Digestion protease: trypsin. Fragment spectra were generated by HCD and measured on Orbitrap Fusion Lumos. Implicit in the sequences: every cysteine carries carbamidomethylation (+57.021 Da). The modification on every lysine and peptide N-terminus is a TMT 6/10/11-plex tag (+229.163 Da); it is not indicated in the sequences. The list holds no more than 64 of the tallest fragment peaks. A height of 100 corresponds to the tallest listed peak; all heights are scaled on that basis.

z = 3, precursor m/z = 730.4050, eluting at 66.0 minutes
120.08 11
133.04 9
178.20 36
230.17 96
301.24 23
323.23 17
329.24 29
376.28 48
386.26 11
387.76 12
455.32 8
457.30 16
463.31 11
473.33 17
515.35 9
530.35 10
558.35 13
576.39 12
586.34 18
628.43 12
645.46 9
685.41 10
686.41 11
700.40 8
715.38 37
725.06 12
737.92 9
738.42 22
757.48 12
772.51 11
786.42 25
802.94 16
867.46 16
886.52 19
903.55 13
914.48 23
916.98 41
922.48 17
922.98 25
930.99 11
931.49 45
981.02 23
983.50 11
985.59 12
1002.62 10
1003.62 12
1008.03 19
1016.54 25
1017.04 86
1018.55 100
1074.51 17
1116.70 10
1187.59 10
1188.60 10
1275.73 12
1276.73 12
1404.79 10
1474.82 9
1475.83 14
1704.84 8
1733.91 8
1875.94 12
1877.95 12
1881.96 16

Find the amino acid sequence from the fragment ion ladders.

At charge 3+, a precursor m/z of 730.4050 gives a neutral mass of 2188.193 Da.

The y ladder begins at 19.018 (water plus a proton) and is read from the C-terminus:
y1 376.28: +357.26 = K(+229.16)
y3 645.46: +269.18 = a mass that would fit L/I + R
y5 903.55: +258.09 = a mass that would fit E + E
y6 1002.62: +99.07 = V
y8 1275.73: +273.11 = a mass that would fit C(+57.02) + L/I, or S + W
y10 1474.82: +199.09 = a mass that would fit A + Q
Step from the final y ion to the whole peptide (MH+): 714.38 = a gap (residues unknown)

b ladder, starting at 1.007 for a proton, read from the N-terminus:
b1 329.24: +328.23 = V with the terminal +229.16
b2 457.30: +128.06 = Q
b3 586.34: +129.04 = E
b4 715.38: +129.04 = E
b5 786.42: +71.04 = A
b6 914.48: +128.06 = Q
b7 1074.51: +160.03 = C(+57.02)
b8 1187.59: +113.08 = L/I

From these steps alone: VQEEAQCLV[258.09][269.18]K. L = Leu or Ile.

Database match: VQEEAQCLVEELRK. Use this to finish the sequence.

258.09: EE, 258.085 by calculation
269.18: LR, 269.185 by calculation
The whole peptide comes to 2188.193 Da, against 2188.193 measured.

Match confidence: very high, 99%
Labelled peaks:
133.04,C(cam) immonium
230.17,tag ion
301.24,a1
323.23,y3++
329.24,b1
376.28,y1
387.76,y4++
457.30,b2
515.35,y2-NH3
586.34,b3
628.43,y3-NH3
645.46,y3
715.38,b4
737.92,y10++
757.48,y4-NH3
786.42,b5
886.52,y5-NH3
903.55,y5
914.48,b6
922.48,y13-NH3++
922.98,y13-NH3++ iso1
930.99,y13++
985.59,y6-NH3
1002.62,y6
1003.62,y6 iso1
1074.51,b7
1187.59,b8
1188.60,b8 iso1
1275.73,y8
1276.73,y8 iso1
1474.82,y10
1475.83,y10 iso1